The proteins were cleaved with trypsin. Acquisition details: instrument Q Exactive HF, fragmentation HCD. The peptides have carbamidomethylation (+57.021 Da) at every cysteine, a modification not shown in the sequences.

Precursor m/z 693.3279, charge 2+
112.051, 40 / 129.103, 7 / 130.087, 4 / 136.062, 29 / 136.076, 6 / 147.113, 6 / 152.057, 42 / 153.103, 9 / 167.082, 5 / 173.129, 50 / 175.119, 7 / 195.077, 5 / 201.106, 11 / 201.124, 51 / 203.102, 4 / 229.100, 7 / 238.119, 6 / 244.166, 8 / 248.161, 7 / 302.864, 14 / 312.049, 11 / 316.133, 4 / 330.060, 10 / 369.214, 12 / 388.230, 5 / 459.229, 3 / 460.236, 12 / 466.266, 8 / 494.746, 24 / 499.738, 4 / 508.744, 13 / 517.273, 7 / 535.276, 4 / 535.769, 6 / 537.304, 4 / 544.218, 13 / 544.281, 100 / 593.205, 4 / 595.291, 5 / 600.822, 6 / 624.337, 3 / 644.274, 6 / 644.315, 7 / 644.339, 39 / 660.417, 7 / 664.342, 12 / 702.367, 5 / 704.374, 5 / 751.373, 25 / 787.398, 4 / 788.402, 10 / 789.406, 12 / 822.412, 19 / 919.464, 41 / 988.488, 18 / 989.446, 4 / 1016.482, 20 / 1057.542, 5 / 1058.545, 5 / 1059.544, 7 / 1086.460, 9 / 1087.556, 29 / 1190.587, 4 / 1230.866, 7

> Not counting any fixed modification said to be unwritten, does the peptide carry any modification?
Modified: yes (phosphorylation on S4).

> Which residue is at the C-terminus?
Arginine, R.

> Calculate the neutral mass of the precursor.
1384.641 Da, obtained as 2 × (m/z − 1.00728).

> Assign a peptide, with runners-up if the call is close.
SLVS[Phospho]PASFENVR (firm)

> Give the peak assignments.
a(2) (173.13); y(1) (175.12); b(2) (201.12); b(4)-H3PO4 (369.21); y(3) (388.23); y(8)++ (460.24); b(5)-H3PO4 (466.27); y(9)-H3PO4++ (494.75); y(4) (517.27); b(6)-H3PO4 (537.30); y(10)-H3PO4++ (544.28); y(11)-H3PO4++ (600.82); b(7)-H3PO4 (624.34); parent-H3PO4++ (644.34); y(5) (664.34); y(6) (751.37); y(7) (822.41); y(8) (919.46); y(9)-H3PO4 (988.49); y(9) (1086.46); y(10)-H3PO4 (1087.56)

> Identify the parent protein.
Ras-related C3 botulinum toxin substrate 1 (RAC1, P63000), residues 83 to 94; it is shared, with other genes numbering 1.

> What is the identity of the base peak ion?
At m/z 544.281 the ion is y(10)-H3PO4++, which denotes the last 10 residues (VSPASFENVR), charge 2+ after loss of phosphoric acid.

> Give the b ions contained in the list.
b2.